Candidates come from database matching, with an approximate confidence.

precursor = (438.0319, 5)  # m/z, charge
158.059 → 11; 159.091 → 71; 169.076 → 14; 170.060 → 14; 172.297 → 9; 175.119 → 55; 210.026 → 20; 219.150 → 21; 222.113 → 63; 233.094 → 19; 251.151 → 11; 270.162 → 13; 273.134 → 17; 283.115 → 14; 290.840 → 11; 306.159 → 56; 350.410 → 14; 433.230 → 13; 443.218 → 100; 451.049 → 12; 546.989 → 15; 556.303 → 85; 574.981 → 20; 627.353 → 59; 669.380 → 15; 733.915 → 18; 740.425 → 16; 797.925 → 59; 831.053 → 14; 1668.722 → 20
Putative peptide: YNWKENLNRDIALLHMR
Assignment confidence: 99%
Modifications: none; Elemental formula: C97H152N30O26S; Explained intensity: 63%; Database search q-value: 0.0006; Measured neutral mass: 2185.123 Da; Residues the ladder does not order: Y1-W3, E5-I11
Interpreted peaks:
159.091: imm W
175.119: y(1)
222.113: y(3)^2
251.151: int LH
306.159: y(2)
443.218: y(3)
556.303: y(4)
574.981: y(14)^3
669.380: y(5)
740.425: y(6)
797.925: y(13)^2

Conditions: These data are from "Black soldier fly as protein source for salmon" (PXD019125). The analysed material came from Salmo salar. Experimental condition: material: skin mucus; time: 7 weeks of feeding. Peptides were generated by digestion with trypsin. Tandem mass spectra were obtained on Q Exactive by means of HCD fragmentation.